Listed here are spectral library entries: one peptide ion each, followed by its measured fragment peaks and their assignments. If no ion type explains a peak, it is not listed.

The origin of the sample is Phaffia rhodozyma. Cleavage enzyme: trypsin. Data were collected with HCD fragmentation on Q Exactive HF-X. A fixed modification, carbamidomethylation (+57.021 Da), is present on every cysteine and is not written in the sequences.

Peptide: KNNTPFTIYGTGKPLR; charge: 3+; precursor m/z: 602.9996
{120.0809, 0.31} <imm. F>
{136.0756, 0.77} <imm. Y>
{175.1190, 0.25} <y1>
{186.1240, 0.11} <int(GK)>
{226.1193, 0.11} <b2-NH3>
{229.0930, 0.15} <int(NN)>
{328.1652, 0.11} <int(TPF-H2O)>
{330.1405, 0.09} <int(NNT)>
{346.1760, 0.12} <int(TPF)>
{364.7239, 0.15} <y7(2+)>
{385.2553, 0.40} <y3>
{393.2005, 0.09} <b7-H2O(2+)>
{402.2055, 0.11} <b7(2+)>
{437.2499, 0.11} <y8-H2O(2+)>
{441.2089, 0.09} <b4-NH3>
{446.2559, 0.33} <y8(2+)>
{570.3718, 0.26} <y5>
{671.4180, 0.19} <y6>
{675.3821, 0.25} <y12(2+)>
{702.3568, 0.15} <b6>
{728.4403, 1.00} <y7>
{785.3911, 0.28} <b7-H2O>
{803.4047, 0.34} <b7>
{873.4918, 0.09} <y8-H2O>
{891.5042, 0.83} <y8>
{916.4910, 0.28} <b8>
{1004.5943, 0.14} <y9>
{1105.6360, 0.09} <y10>
{1349.7561, 0.10} <y12>
Posterior probability: 99%